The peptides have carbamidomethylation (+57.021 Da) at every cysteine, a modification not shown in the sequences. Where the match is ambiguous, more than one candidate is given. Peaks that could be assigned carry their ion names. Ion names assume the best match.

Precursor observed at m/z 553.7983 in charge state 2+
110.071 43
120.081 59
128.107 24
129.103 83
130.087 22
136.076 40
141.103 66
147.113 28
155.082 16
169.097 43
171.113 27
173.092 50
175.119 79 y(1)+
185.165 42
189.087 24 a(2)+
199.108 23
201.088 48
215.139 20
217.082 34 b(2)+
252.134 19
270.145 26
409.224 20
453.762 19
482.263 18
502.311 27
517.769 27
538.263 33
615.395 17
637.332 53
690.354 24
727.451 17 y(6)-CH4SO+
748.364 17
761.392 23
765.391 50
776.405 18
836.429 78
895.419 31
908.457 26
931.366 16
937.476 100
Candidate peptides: {"SEVDM(ox)LKIR": 0.75}

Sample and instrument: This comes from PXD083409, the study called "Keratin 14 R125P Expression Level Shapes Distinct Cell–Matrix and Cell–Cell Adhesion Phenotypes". Sample organism: Homo sapiens. The sample: material: integrin adhesion complexes from keratinocytes; time: 72 h culture; extract: DTBP-crosslinked integrin adhesion complex isolation, in-gel trypsin digestion. Proteolysis: trypsin. Data acquired on Q Exactive HF.